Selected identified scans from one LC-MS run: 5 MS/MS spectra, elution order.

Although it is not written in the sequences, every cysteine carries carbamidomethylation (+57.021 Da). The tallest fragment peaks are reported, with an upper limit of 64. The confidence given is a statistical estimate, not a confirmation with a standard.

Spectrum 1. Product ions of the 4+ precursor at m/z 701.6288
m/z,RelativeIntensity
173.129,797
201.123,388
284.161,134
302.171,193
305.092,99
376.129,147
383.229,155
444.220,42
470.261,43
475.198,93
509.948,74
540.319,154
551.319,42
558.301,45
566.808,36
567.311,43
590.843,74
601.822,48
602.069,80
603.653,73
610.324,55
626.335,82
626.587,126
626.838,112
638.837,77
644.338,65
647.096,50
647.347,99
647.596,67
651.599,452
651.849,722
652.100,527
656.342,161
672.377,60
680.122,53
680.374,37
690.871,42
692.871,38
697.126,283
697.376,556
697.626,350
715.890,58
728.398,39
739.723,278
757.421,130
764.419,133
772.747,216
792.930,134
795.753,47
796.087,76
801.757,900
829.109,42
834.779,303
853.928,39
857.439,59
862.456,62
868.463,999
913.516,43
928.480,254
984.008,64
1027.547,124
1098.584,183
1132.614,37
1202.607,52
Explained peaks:
- y_10²⁺, 540.319
- y_11²⁺ +T, 590.843
- y_12²⁺ +Y, 672.377
- y_13²⁺ +S, 715.890
- y_14²⁺ +P, 764.419
- y_14³⁺, 509.948
- y_15²⁺ +G, 792.930
- y_17³⁺ +HS, 603.653
- y_19²⁺ +GT, 984.008
- y_19³⁺, 656.342
- y_21³⁺ +LH, 739.723
- y_22³⁺ +V, 772.747
- y_23³⁺ +S, 801.757
- y_24³⁺ +V, 834.779
- y_24⁴⁺, 626.335
- y_25³⁺ +T, 868.463
- y_25⁴⁺, 651.599
- b_2 +SI, 201.123
- b_3 +T, 302.171
- b_11, 1132.614
- b_11²⁺, 566.808
- b_12²⁺ +S, 610.324
- b_13²⁺ +G, 638.837
- b_3-H2O, 284.161
- b_4-H2O, 383.229
- b_5-H2O, 470.261
- b_17-H2O²⁺, 853.928
- a_2, 173.129
- precursor-H2O⁴⁺, 697.126
- precursor-NH3⁴⁺, 697.376
- b_11²⁺+i, 567.311
- y_24⁴⁺+i, 626.587
- y_24⁴⁺+2i, 626.838
- y_25⁴⁺+i, 651.849
- y_25⁴⁺+2i, 652.100
- precursor-NH3⁴⁺+i, 697.626
Proposed sequence: SITVSVLHGTHSGPSYTPVPGSTRPIR (prob. 0.99)
Elemental formula: C123H199N37O38
Calculated monoisotopic mass: 2802.4777 Da
Measured neutral mass: 2802.486 Da
Stretches of unproven order: S1-I2, L7-H8, G9-T10, P18-R27

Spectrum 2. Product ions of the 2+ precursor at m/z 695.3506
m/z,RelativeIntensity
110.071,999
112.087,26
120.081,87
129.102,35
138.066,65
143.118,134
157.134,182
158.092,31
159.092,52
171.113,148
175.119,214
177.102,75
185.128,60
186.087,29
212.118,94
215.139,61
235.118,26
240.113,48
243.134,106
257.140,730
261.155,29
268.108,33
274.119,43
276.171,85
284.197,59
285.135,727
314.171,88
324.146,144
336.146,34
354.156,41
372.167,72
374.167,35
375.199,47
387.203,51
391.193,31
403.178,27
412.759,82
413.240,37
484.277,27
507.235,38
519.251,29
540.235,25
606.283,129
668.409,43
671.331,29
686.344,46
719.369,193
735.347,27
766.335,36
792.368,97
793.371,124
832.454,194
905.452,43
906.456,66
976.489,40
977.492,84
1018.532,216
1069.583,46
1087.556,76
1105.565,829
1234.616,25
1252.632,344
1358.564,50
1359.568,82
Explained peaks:
- y_1 +R, 175.119
- y_3 +SE, 391.193
- y_4 +Q, 519.251
- y_5 +S, 606.283
- y_6 +L, 719.369
- y_7 +L, 832.454
- y_8 +W, 1018.532
- y_9 +S, 1105.565
- y_10 +F, 1252.632
- b_2 +HF, 285.135
- b_3 +S, 372.167
- b_5 +WL, 671.331
- y_1-NH3, 158.092
- y_3-NH3, 374.167
- y_9-H2O, 1087.556
- y_10-H2O, 1234.616
- b_3-H2O, 354.156
- b_4-H2O, 540.235
- a_2, 257.140
- precursor-H2O²⁺, 686.344
- SW internal, 274.119
- SWL internal, 387.203
- imm(H), 110.071
- imm(R-NH3), 112.087
- imm(F), 120.081
- imm(W), 159.092
Proposed sequence: HFSWLLSQSER (prob. 0.99)
Elemental formula: C63H92N18O18
Calculated monoisotopic mass: 1388.6837 Da
Measured neutral mass: 1388.687 Da
Stretches of unproven order: S9-E10

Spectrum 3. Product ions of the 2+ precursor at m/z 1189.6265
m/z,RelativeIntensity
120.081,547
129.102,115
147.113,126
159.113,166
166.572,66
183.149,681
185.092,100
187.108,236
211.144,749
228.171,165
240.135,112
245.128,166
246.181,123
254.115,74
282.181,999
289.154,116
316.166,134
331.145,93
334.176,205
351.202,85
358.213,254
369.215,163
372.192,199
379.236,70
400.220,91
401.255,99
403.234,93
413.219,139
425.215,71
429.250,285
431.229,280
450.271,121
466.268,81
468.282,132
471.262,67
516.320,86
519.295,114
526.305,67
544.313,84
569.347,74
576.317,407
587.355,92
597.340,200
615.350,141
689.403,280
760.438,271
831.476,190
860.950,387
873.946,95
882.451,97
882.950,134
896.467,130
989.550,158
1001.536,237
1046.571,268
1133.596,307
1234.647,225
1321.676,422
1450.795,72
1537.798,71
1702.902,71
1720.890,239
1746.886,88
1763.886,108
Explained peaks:
- y_1 +K, 147.113
- y_2 +V, 246.181
- y_4 +CL, 519.295
- y_5 +G, 576.317
- y_6 +L, 689.403
- y_7 +A, 760.438
- y_8 +A, 831.476
- y_10 +GT, 989.550
- y_11 +G, 1046.571
- y_12 +S, 1133.596
- y_13 +T, 1234.647
- y_14 +S, 1321.676
- y_18, 1763.886
- y_18²⁺, 882.451
- b_2 +SV, 187.108
- b_3 +F, 334.176
- b_4 +P, 431.229
- b_5 +L, 544.313
- b_6 +A, 615.350
- y_1-H2O, 129.102
- y_2-H2O, 228.171
- y_18-NH3²⁺, 873.946
- b_3-H2O, 316.166
- b_4-H2O, 413.219
- b_5-H2O, 526.305
- b_6-H2O, 597.340
- a_2, 159.113
- a_4, 403.234
- a_5, 516.320
- a_6, 587.355
- PL-CO internal, 183.149
- PS internal, 185.092
- PL internal, 211.144
- FP internal, 245.128
- PLA internal, 282.181
- LGC internal, 331.145
- FPL internal, 358.213
- LAPS internal, 369.215
- PLAP internal, 379.236
- FPLA internal, 429.250
- PLAPS internal, 466.268
- imm(F), 120.081
- y_18²⁺+i, 882.950
Proposed sequence: SVFPLAPSSK[Carbamyl]STSGGTAALGCLVK (prob. 0.99)
Elemental formula: C103H172N28O34S
Calculated monoisotopic mass: 2377.2311 Da
Measured neutral mass: 2377.238 Da
Stretches of unproven order: S1-V2, P7-K10, G15-T16, C21-L22

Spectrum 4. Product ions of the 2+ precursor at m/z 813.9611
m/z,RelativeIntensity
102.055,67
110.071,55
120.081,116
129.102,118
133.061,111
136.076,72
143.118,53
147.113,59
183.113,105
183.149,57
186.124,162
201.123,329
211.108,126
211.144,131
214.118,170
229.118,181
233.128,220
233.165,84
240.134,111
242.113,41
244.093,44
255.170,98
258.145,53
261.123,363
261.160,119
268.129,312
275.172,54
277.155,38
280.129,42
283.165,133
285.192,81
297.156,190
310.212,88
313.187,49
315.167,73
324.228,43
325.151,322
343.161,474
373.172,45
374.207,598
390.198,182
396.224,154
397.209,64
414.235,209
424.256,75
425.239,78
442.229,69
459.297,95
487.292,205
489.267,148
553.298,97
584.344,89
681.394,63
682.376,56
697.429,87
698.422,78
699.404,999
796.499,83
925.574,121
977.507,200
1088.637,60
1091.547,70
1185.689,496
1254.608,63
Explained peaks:
- y_1 +K, 147.113
- y_2 +Q, 275.172
- y_3 +N[Deamidated], 390.198
- y_4 +V, 489.267
- y_6 +PL, 699.404
- y_8 +LL, 925.574
- y_9 +Y, 1088.637
- y_10 +P, 1185.689
- b_2 +EV, 229.118
- b_4 +GG, 343.161
- b_5 +V, 442.229
- y_1-H2O, 129.102
- y_3-NH3, 373.172
- y_6-NH3, 682.376
- b_2-H2O, 211.108
- b_3-H2O, 268.129
- b_4-H2O, 325.151
- a_1, 102.055
- a_2, 201.123
- a_3, 258.145
- a_4, 315.167
- a_5, 414.235
- LP-CO internal, 183.149
- LP internal, 211.144
- VGG internal, 214.118
- PY-CO internal, 233.128
- N[Deamidated]Q internal, 244.093
- PY internal, 261.123
- YL internal, 277.155
- PLV internal, 310.212
- VGGV internal, 313.187
- LLP internal, 324.228
- PYL internal, 374.207
- PLVN[Deamidated] internal, 425.239
- PYLL internal, 487.292
- PLVN[Deamidated]Q internal, 553.298
- PYLLP internal, 584.344
- PYLLPL internal, 697.429
- imm(Y), 136.076
Proposed sequence: EVGGVPYLLPLVN[Deamidated]QK (prob. 0.85); or EVGGVPYLLPLVNQ[Deamidated]K (prob. 0.15)
Elemental formula: C76H123N17O22
Calculated monoisotopic mass: 1625.9029 Da
Measured neutral mass: 1625.908 Da
Stretches of unproven order: E1-V2, P10-L11

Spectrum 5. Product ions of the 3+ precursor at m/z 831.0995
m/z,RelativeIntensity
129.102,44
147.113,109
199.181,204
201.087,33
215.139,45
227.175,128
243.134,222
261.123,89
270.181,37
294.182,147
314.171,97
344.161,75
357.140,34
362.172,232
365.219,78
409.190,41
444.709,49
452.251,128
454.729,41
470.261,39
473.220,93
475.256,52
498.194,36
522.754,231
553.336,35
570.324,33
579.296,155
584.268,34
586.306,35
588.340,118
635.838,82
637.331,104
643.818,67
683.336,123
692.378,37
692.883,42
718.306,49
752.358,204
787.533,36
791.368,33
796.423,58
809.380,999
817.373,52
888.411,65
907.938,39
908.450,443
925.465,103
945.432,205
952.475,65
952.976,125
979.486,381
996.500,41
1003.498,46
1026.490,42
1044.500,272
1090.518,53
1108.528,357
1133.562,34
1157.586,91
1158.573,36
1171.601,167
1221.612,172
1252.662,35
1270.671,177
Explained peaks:
- y_1 +K, 147.113
- y_2 +F, 294.182
- y_3 +A, 365.219
- y_4 +S, 452.251
- y_6 +NA, 637.331
- y_7 +D, 752.358
- y_8 +G, 809.380
- y_9 +V, 908.450
- y_9²⁺, 454.729
- y_10 +A, 979.486
- y_11 +E, 1108.528
- y_12 +I, 1221.612
- y_20²⁺, 952.475
- b_2 +LL, 227.175
- b_5 +PYT, 588.340
- b_12, 1171.601
- b_13 +V, 1270.671
- y_1-H2O, 129.102
- y_8-H2O, 791.368
- y_11-H2O, 1090.518
- b_5-H2O, 570.324
- b_13-H2O, 1252.662
- a_2, 199.181
- EA internal, 201.087
- IE-CO internal, 215.139
- IE internal, 243.134
- PY internal, 261.123
- GVI internal, 270.181
- IEA internal, 314.171
- PYT-H2O internal, 344.161
- PGSD internal, 357.140
- PYT internal, 362.172
- LPYT internal, 475.256
- y_20²⁺+i, 952.976
Proposed sequence: LLPYTPGSDVAGVIEAVGDNASAFK (prob. 0.99)
Elemental formula: C112H175N27O37
Calculated monoisotopic mass: 2490.2642 Da
Measured neutral mass: 2490.277 Da
Stretches of unproven order: P3-T5, P6-G12, N20-A21

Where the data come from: In terms of species, the sample is from Homo sapiens. Sample conditions: clinical group: histologically normal; time: adult; material: kidney; extract: basic reversed-phase peptide fractionation; method: basic reversed-phase fractionation, LTQ Orbitrap Velos; fraction: 01. The fragmentation method was HCD.